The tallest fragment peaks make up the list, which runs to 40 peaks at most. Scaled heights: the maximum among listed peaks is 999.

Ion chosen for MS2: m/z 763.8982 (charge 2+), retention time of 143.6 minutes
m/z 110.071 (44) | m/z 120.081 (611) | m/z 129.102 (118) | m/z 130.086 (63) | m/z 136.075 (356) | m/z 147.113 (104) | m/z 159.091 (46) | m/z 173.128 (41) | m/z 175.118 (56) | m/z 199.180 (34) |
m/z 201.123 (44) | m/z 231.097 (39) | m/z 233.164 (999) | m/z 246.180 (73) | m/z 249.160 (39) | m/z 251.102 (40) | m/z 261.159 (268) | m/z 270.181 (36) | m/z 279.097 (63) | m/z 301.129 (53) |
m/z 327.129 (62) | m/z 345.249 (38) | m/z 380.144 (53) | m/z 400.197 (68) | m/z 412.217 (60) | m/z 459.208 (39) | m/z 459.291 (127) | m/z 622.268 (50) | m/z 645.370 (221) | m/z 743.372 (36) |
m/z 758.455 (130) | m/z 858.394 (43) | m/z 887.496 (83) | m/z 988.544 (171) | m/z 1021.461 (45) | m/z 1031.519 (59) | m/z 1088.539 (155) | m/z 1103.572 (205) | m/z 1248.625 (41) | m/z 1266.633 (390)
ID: FIYDTEIWNVVK
ID confidence: near certain, 99%
Other contenders: none found
Theoretical neutral mass: 1525.7817 Da | Explained intensity: 85% | Cleavages seen: 10 of 11 | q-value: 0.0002
Marked peaks: a(2) (233.164) | Imm-F (120.081) | y(10) (1266.633) | Imm-Y (136.075) | b(2) (261.159) | y(5) (645.370) | y(9) (1103.572) | y(8) (988.544) | y(6) (758.455) | y(4) (459.291) | y(1)-H2O (129.102) | y(1) (147.113) | y(7) (887.496) | y(2) (246.180) | int(WNV) (400.197) | y(1)-NH3 (130.086) | int(YD) (279.097) | int(WN) (301.129) | int(YDT) (380.144) | Imm-W (159.091) | y(10)-H2O (1248.625) | int(YD-CO) (251.102) | int(TE) (231.097) | int(DTEI) (459.208) | y(3) (345.249)

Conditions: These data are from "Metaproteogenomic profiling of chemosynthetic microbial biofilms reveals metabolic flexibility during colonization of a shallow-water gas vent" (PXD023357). Enzyme: trypsin.